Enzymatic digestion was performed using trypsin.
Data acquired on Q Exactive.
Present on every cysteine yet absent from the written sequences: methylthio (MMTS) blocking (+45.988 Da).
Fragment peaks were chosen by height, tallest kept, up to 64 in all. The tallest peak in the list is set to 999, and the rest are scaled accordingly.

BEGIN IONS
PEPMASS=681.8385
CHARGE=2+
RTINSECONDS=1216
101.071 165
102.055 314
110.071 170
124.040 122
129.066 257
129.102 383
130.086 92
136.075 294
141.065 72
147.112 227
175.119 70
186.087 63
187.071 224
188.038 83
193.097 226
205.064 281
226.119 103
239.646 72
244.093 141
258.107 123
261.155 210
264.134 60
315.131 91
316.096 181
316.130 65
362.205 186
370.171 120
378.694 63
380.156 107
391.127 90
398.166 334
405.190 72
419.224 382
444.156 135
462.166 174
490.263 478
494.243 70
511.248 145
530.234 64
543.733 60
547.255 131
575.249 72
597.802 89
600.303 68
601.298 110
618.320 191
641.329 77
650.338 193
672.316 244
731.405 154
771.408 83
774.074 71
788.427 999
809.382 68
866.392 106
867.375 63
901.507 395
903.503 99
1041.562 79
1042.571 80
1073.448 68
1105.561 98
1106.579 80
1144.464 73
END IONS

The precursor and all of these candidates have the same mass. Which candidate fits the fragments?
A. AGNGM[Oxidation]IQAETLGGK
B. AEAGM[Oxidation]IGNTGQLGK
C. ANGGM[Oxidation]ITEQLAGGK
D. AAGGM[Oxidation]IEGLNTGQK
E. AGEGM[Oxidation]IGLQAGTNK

E
Matched b and y ions: 3 for A, 1 for B, 3 for C, 1 for D and 15 for E.

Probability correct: 99%
Ion assignments: 788.427 [y8] | 490.263 [y5] | 901.507 [y9] | 129.102 [y1-H2O] | 419.224 [y4] | 398.166 [b5-CH4SO] | 102.055 [immonium E] | 205.064 [internal GM[Oxidation]] | 129.066 [b2] | 147.112 [y1] | 187.071 [internal GE] | 261.155 [y2] | 618.320 [y6] | 362.205 [y3] | 462.166 [b5] | 101.071 [a2] | 731.405 [y7] | 511.248 [b6-CH4SO] | 244.093 [internal GEG] | 444.156 [b5-H2O] | 547.255 [a6] | 258.107 [b3] | 601.298 [y6-NH3] | 1105.561 [y11] | 130.086 [y1-NH3] | 315.131 [b4] | 391.127 [internal GEGM[Oxidation]] | 771.408 [y8-NH3] | 1042.571 [y11-CH4SO 13C] | 1041.562 [y11-CH4SO] | 575.249 [b6] | 600.303 [y6-H2O]